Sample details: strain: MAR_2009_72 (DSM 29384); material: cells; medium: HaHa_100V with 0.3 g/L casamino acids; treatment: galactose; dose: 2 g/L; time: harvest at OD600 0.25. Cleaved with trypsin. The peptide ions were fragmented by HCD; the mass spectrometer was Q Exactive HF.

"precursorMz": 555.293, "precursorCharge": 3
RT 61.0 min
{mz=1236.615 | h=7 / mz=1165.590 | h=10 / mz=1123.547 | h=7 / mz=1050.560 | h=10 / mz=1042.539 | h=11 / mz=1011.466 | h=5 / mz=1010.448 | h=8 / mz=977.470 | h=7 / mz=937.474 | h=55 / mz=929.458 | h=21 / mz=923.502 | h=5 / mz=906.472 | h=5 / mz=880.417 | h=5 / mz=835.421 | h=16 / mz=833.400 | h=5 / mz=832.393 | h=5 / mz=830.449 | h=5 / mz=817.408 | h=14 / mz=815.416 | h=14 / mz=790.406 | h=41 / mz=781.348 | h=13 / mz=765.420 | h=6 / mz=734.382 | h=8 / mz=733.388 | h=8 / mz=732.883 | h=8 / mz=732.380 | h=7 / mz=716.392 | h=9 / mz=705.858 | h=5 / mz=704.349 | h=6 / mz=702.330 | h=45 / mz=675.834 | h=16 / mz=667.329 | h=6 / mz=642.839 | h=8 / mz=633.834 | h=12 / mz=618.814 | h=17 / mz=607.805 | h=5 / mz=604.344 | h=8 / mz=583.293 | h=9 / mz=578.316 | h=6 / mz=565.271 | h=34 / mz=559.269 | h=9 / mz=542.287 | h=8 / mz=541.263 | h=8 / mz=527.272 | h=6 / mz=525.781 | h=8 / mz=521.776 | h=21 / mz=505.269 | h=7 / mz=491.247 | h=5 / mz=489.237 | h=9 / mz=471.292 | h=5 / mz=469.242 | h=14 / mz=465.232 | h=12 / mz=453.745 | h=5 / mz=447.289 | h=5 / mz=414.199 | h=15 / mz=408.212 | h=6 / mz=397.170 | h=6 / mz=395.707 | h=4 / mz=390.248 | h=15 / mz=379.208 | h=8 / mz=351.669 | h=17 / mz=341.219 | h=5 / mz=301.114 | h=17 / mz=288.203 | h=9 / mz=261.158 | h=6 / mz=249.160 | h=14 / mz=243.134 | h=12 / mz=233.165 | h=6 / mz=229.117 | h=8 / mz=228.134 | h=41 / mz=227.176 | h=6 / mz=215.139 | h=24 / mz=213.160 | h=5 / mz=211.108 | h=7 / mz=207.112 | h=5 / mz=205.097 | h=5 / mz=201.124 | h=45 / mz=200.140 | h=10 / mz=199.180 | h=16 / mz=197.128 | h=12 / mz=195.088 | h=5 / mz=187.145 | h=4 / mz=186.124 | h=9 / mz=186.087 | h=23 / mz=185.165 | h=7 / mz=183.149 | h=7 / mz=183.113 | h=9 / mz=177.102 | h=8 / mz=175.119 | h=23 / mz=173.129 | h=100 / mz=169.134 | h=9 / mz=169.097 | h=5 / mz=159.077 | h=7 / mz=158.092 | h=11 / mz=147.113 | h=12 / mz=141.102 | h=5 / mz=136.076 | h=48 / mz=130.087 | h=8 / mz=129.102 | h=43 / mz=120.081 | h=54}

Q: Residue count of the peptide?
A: 15 residues long.

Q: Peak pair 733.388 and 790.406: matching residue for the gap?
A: The match is glycine (G): gap 57.018, residue mass 57.021.

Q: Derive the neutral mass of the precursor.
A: The calculation (m/z − 1.00728) × 3 returns 1662.857 Da.

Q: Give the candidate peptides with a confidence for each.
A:
1. SLINADIFGEVDKSR, 0.99

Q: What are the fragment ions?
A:
173.129  a2+
937.474  y8+
120.081  imm(F)
201.124  b2+
790.406  y7+
175.119  y1+
301.114  int. NAD
618.814  y11++
675.834  y12++
414.199  int. INAD
390.248  y3+
469.242  y8++
158.092  y1-NH3+
1165.590  y10+
1050.560  y9+
583.293  y10++
183.113  b2-H2O+
733.388  y6+
604.344  y5+
525.781  y9++
732.883  y13++ M+1
732.380  y13++
505.269  y4+
1236.615  y11+
667.329  y12-NH3++
341.219  int. LIN
395.707  y7++

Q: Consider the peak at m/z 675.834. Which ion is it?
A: For m/z 675.834, the assignment is y12++: the last 12 residues (NADIFGEVDKSR), charge 2+.

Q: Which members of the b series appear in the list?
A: b2.

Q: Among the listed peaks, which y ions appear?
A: y1, y3, y4, y5, y6, y7, y8, y9, y10, y11, y12 and y13.

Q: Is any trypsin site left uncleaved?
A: Yes; the enzyme missed 1, after K13.